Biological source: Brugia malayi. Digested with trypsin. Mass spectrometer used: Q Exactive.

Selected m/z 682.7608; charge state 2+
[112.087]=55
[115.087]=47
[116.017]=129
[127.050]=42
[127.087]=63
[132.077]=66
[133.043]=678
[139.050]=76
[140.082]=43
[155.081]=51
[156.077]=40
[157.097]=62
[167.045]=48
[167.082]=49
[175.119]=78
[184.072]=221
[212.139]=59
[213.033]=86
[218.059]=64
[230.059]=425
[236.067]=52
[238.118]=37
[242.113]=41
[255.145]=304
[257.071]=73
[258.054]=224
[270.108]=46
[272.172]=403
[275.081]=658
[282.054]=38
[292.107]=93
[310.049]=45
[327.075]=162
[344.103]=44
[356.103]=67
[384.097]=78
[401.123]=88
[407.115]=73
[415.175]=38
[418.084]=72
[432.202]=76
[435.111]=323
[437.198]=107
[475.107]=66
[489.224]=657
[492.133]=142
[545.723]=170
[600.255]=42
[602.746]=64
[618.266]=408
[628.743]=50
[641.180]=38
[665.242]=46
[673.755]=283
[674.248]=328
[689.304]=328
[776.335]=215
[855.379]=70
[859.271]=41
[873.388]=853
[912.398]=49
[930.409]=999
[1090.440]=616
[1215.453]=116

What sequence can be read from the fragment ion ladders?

The precursor appears at m/z 682.7608 with charge 2+; its neutral mass is 1363.507 Da.

y ladder, starting at 19.018 for water plus a proton, read from the C-terminus:
y1 175.119: +156.101 = R
y2 272.172: +97.053 = P
y3 432.202: +160.030 = C(+57.02)
y4 489.224: +57.022 = G
y5 618.266: +129.042 = E
y6 689.304: +71.038 = A
y7 776.335: +87.031 = S
y8 873.388: +97.053 = P
y9 930.409: +57.021 = G
y10 1090.440: +160.031 = C(+57.02)
Beyond the last y ion, up to the whole peptide (MH+): 274.07 = a gap that fits C(+57.02) + N (order open)

b ions, from the N-terminus, starting at a proton (1.007):
b2 275.081: +274.074 = a gap that fits C(+57.02) + N (order open)
b3 435.111: +160.030 = C(+57.02)
b4 492.133: +57.022 = G

These steps get as far as [274.074 Da]C(+57.02)GPSAEGC(+57.02)PR, leaving the gaps open.

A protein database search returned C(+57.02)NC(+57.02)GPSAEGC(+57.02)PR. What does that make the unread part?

274.074: C(+57.02)N, 274.074 by calculation
The whole peptide comes to 1363.507 Da, against 1363.507 measured.

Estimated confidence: 99%
Fragment annotation:
m/z 112.087: immonium R-NH3
m/z 127.087: internal GP-CO
m/z 133.043: a1
m/z 155.081: internal GP
m/z 175.119: y1
m/z 218.059: internal C(+57.02)G
m/z 242.113: internal GPS
m/z 255.145: y2-NH3
m/z 257.071: b2-H2O
m/z 258.054: b2-NH3
m/z 272.172: y2
m/z 275.081: b2
m/z 407.115: a3
m/z 415.175: y3-NH3
m/z 418.084: b3-NH3
m/z 432.202: y3
m/z 435.111: b3
m/z 437.198: y8 2+
m/z 475.107: b4-NH3
m/z 489.224: y4
m/z 492.133: b4
m/z 545.723: y10 2+
m/z 600.255: y5-H2O
m/z 602.746: y11 2+
m/z 618.266: y5
m/z 673.755: prec-H2O 2+
m/z 674.248: prec-NH3 2+
m/z 689.304: y6
m/z 776.335: y7
m/z 855.379: y8-H2O
m/z 859.271: b8-NH3
m/z 873.388: y8
m/z 912.398: y9-H2O
m/z 930.409: y9
m/z 1090.440: y10